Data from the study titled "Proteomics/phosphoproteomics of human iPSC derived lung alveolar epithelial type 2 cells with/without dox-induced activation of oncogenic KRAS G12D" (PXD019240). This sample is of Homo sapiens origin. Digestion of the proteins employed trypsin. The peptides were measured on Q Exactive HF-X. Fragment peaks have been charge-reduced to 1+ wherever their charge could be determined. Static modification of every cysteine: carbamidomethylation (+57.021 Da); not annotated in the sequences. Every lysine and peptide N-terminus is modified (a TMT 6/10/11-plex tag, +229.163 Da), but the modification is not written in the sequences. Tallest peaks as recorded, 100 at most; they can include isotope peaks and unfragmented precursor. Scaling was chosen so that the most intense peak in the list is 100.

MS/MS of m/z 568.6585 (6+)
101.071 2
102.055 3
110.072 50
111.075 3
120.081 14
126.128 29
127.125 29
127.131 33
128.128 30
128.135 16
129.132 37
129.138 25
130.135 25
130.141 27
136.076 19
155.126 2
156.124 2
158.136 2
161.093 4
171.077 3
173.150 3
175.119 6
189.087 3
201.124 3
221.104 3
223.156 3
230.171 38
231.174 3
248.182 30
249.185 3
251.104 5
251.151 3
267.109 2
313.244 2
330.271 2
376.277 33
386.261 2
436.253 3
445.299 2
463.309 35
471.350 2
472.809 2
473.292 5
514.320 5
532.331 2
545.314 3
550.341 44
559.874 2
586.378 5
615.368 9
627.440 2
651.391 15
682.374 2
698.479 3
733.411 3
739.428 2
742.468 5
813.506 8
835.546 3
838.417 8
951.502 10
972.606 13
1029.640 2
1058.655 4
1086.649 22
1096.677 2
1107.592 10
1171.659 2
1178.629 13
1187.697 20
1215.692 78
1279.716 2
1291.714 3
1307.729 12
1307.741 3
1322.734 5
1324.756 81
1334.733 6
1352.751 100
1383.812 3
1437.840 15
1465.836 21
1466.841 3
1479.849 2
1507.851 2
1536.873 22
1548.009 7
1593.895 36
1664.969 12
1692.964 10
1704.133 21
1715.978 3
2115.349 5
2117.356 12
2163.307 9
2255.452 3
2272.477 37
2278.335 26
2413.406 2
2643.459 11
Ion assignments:
mz,ion
376.277,y1
463.309,y2
550.341,y3
651.391,y4
835.546,b3
972.606,b4
1086.649,b5
1215.692,b6
1352.751,b7
1465.836,b8
1536.873,b9
1593.895,b10
1692.964,b11
2163.307,b13
2278.335,b14
2643.459,b17
445.299,y2-H2O
532.331,y3-H2O
1334.733,b7-H2O
1058.655,a5
1187.697,a6
1324.756,a7
1437.840,a8
1664.969,a11
161.093,TS-CO internal
171.077,TS-H2O internal
189.087,TS internal
223.156,HL-CO internal
251.104,YS internal
251.151,HL internal
267.109,EH internal
471.350,LK internal
473.292,KD internal
586.378,LKD internal
627.440,GVLK internal
102.055,E immonium
110.072,H immonium
120.081,F immonium
136.076,Y immonium
230.171,tag ion
126.128,tag reporter
127.125,tag reporter
127.131,tag reporter
128.128,tag reporter
128.135,tag reporter
129.132,tag reporter
129.138,tag reporter
130.135,tag reporter
130.141,tag reporter
111.075,H immonium iso1
231.174,tag ion iso1
1466.841,b8 iso1
Putative peptide: FKTHNEHLAGVLKDYSDITSSK
Match confidence: very high, 99%
Molecular formula: C142[13C]16H252N34[15N]4O44
Precursor mass error: +0.2 ppm
Explained intensity: 79%
Bond coverage: 16 of 21
Taxon: Homo sapiens
Stretches of unproven order: F1-T3, L12-K13, Y15-D17